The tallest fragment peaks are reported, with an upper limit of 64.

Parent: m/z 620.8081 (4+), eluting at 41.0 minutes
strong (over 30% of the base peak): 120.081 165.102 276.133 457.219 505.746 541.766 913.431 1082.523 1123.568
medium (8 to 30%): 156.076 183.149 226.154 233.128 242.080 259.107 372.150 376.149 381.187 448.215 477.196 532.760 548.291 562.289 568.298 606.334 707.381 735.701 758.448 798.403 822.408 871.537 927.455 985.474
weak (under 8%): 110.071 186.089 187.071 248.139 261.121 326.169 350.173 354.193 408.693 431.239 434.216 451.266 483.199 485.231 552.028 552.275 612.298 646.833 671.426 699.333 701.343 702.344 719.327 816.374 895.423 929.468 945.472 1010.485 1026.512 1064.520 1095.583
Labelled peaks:
156.076: y1
381.187: y4
606.334: y6
707.381: y7
354.193: y7^2
822.408: y8
985.474: y9
1082.523: y10
541.766: y10^2
646.833: y12^2
735.701: y20^3
552.028: y20^4
276.133: b2
1064.520: y10-H2O
532.760: y10-H2O^2
259.107: b2-NH3
248.139: a2
226.154: int PK
233.128: int PY-CO
261.121: int PY
326.169: int DPI
376.149: int PYD
431.239: int PPHV
451.266: int PKPAG
477.196: int PYDT
483.199: int HMVD
568.298: int PPHVH
699.333: int PPHVHM
702.344: int PYDTPK
110.071: imm. H
120.081: imm. F
552.275: y20^4 iso1
Interpretation: FQPPHVHMVDPIPYDTPKPAGH
Posterior probability: 0.90
Could also be: n/a
Mods: none
Elemental formula: C115H166N30O30S
Precursor error: -3.0 ppm
Backbone bonds with an ion: 9 of 21
From protein: Metallophosphoesterase MPPED2 (MPPED2, Q15777)
Protein positions: 36-57
Residues the ladder does not order: F1-Q2, P3-D10, P11-I12, P17-K18, P19-G21

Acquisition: Taxon: Homo sapiens. Ions fragmented via HCD.